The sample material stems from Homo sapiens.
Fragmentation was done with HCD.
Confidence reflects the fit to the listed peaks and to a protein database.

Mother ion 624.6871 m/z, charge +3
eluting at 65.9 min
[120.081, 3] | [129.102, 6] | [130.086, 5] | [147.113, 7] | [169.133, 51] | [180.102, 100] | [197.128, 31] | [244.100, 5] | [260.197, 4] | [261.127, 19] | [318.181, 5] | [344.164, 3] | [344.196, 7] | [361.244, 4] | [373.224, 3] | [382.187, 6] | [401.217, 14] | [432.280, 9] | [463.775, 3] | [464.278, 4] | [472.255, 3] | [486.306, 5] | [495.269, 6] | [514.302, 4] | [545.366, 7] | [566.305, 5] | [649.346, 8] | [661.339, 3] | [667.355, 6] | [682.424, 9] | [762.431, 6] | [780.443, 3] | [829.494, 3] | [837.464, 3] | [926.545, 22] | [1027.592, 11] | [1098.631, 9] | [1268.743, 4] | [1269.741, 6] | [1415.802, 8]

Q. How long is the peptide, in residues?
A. 17 amino acid residues.

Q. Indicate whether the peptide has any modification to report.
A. Yes, the peptide bears oxidation on M2.

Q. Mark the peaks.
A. 147.113 = y1+, 260.197 = y2+, 361.244 = y3+, 432.280 = y4+, 545.366 = y5+, 682.424 = y6+, 829.494 = y7+, 926.545 = y8+, 463.775 = y8++, 1027.592 = y9+, 514.302 = y9++, 1098.631 = y10+, 1268.743 = y12+, 1415.802 = y13+, 261.127 = b2+, 661.339 = b6+, 129.102 = y1-H2O+, 130.086 = y1-NH3+, 197.128 = b2-CH4SO+, 318.181 = int FGI, 344.164 = int M(ox)PV, 344.196 = int PVF, 382.187 = int PFH, 401.217 = int PVFG, 495.269 = int PFHI, 566.305 = int PFHIA, 667.355 = int PFHIAT, 120.081 = F immonium

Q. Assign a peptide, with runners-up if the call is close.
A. IM(ox)PVFGIATPFHIATIK [confident]